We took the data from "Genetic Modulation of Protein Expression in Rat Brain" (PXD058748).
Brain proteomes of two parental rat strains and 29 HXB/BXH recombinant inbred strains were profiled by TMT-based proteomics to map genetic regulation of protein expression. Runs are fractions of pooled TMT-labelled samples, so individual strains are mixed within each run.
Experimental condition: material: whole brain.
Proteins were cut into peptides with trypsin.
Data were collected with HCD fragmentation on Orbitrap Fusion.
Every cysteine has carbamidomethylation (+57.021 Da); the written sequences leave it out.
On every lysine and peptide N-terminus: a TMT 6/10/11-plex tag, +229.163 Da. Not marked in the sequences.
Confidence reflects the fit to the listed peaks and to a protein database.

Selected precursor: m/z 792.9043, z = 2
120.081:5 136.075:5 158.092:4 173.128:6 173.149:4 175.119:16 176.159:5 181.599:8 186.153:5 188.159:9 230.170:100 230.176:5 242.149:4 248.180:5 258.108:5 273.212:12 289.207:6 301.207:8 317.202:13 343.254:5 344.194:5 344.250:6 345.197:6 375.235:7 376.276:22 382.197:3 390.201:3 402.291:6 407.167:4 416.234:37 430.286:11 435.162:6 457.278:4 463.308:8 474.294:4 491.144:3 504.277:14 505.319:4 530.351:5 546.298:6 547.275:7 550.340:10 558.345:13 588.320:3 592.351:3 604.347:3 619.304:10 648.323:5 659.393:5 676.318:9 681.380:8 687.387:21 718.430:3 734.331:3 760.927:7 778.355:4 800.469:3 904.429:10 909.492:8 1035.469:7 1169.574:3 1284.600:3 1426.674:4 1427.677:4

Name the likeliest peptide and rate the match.
ADMEDLMSSK (99%)

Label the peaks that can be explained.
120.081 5 ?
136.075 5 ?
158.092 4 ?
173.128 6 ?
173.149 4 ?
175.119 16 ?
176.159 5 ?
181.599 8 ?
186.153 5 ?
188.159 9 ?
230.170 100 cleaved tag
230.176 5 ?
242.149 4 ?
248.180 5 ?
258.108 5 ?
273.212 12 a1
289.207 6 ?
301.207 8 b1
317.202 13 ?
343.254 5 ?
344.194 5 ?
344.250 6 ?
345.197 6 ?
375.235 7 ?
376.276 22 y1
382.197 3 ?
390.201 3 ?
402.291 6 ?
407.167 4 ?
416.234 37 b2
430.286 11 ?
435.162 6 ?
457.278 4 ?
463.308 8 y2
474.294 4 ?
491.144 3 int DMED
504.277 14 ?
505.319 4 ?
530.351 5 ?
546.298 6 ?
547.275 7 b3
550.340 10 y3
558.345 13 ?
588.320 3 ?
592.351 3 ?
604.347 3 ?
619.304 10 ?
648.323 5 a4
659.393 5 ?
676.318 9 b4
681.380 8 y4
687.387 21 ?
718.430 3 ?
734.331 3 ?
760.927 7 ?
778.355 4 ?
800.469 3 ?
904.429 10 b6
909.492 8 y6
1035.469 7 b7
1169.574 3 y8
1284.600 3 y9
1426.674 4 ?
1427.677 4 ?

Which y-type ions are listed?
y1, y2, y3, y4, y6, y8 and y9.

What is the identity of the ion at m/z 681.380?
The annotation at m/z 681.380 is y4, which stands for the last 4 residues (MSSK), charge 1+.

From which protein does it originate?
Myosin-10 (Myh10, Q9JLT0), residues 1511 to 1520.

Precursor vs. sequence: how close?
The deviation from the calculated m/z of 792.9043 is 0.0 ppm.